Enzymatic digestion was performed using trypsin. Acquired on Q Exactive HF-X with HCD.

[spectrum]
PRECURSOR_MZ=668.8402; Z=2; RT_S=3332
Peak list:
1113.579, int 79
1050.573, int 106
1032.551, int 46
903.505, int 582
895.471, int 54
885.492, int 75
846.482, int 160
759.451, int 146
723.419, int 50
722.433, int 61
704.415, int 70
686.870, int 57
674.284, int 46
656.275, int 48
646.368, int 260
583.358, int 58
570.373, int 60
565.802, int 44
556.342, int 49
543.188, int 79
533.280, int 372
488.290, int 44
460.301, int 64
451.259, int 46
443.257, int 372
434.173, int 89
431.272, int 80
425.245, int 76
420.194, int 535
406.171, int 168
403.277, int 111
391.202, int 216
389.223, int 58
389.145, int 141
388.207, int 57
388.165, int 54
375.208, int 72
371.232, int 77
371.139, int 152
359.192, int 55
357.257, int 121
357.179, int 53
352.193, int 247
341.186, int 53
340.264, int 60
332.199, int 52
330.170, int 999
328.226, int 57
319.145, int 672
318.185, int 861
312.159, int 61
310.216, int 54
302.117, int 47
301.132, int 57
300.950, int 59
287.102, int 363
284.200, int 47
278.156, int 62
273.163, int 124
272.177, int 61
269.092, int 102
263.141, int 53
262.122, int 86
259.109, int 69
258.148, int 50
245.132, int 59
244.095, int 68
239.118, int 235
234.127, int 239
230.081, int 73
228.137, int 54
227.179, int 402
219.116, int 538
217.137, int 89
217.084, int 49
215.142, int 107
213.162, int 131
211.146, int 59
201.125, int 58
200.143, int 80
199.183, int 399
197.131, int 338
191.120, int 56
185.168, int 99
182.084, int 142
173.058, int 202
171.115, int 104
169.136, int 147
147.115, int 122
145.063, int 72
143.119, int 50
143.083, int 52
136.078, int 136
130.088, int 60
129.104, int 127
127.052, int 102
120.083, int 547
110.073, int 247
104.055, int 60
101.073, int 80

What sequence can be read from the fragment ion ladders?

The 2+ precursor ion, m/z 668.8402, has neutral mass 1335.666 Da.

Beginning at water plus a proton (19.018), read the y ions from the C-terminus:
y1 182.084: +163.066 = Y
y2 319.145: +137.061 = H
y3 420.194: +101.049 = T
y4 533.280: +113.086 = L/I
y5 646.368: +113.088 = L/I
y6 759.451: +113.083 = L/I
y7 846.482: +87.031 = S
y8 903.505: +57.023 = G
y9 1050.573: +147.068 = F
Final y -> MH+: 286.10 = a gap that this step does not resolve

b ions in order from the N-terminus, measured from a proton (1.007):
b2 173.058: +172.051 = a gap, perhaps D + G
b3 287.102: +114.044 = N
b4 434.173: +147.071 = F

Sequence with mass gaps: [gap 172.051]NFGSLLLTHY. L is written for L/I.

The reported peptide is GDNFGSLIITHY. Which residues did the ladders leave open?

Gap 172.051 -> GD (172.048)
Whole peptide: calculated 1335.646 Da, measured 1335.666.

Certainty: very strong
Interpreted peaks:
110.073	imm H
120.083	imm F
136.078	imm Y
145.063	a2
173.058	b2
182.084	y1
258.148	int(GSL)
259.109	a3
269.092	b3-H2O
287.102	b3
301.132	y2-H2O
310.216	int(IIT-H2O)
319.145	y2
328.226	int(IIT)
340.264	int(LII)
371.232	int(GSLI)
420.194	y3
434.173	b4
533.280	y4
646.368	y5
674.284	b7-NH3
759.451	y6
846.482	y7
885.492	y8-H2O
903.505	y8
1050.573	y9